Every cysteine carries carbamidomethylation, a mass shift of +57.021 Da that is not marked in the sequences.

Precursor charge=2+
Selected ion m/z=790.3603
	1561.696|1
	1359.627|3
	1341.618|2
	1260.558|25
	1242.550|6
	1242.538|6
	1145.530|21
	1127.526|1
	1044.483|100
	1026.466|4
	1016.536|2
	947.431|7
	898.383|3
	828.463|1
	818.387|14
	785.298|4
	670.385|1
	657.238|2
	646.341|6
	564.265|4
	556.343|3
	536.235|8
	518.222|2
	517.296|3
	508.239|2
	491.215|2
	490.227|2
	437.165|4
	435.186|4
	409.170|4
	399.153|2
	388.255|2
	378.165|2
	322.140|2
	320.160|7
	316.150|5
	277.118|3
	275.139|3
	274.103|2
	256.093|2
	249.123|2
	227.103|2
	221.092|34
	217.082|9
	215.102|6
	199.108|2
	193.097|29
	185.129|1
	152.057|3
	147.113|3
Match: GYVDTPEGDEEQLK
Confidence: near certain, 99%
Precursor error: +0.7 ppm
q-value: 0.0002
Protein match: Cathepsin L-like (cpl-1, O45734)
Protein positions: 230-243
Protein's organism: Caenorhabditis elegans
Order not fixed by the main ion series: G1-Y2, G8-D9, Q12-L13
Peak identities:
| m/z | ion |
|---|---|
| 147.11 | y1 |
| 388.26 | y3 |
| 517.30 | y4 |
| 646.34 | y5 |
| 818.39 | y7 |
| 947.43 | y8 |
| 1044.48 | y9 |
| 1145.53 | y10 |
| 1260.56 | y11 |
| 1359.63 | y12 |
| 221.09 | b2 |
| 320.16 | b3 |
| 435.19 | b4 |
| 536.24 | b5 |
| 1026.47 | y9-H2O |
| 1127.53 | y10-H2O |
| 564.27 | y10-H2O 2+ |
| 1242.55 | y11-H2O |
| 1341.62 | y12-H2O |
| 518.22 | b5-H2O |
| 193.10 | a2 |
| 508.24 | a5 |
| 199.11 | internal TP |
| 215.10 | internal VD |
| 217.08 | internal DT |
| 227.10 | internal PE |
| 316.15 | internal VDT |
| 378.17 | internal YVD |
| 399.15 | internal PEGD |
| 657.24 | internal PEGDEE |

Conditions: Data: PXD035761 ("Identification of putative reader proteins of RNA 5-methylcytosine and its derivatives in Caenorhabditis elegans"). The sample is from Caenorhabditis elegans. The sample: material: whole worm lysate, RNA bait pulldown; time: gravid adult; medium: NGM plates with E. coli HB101. The digestion used trypsin. Instrument = Q Exactive. The software merged each recognised isotope cluster into one peak at charge 1.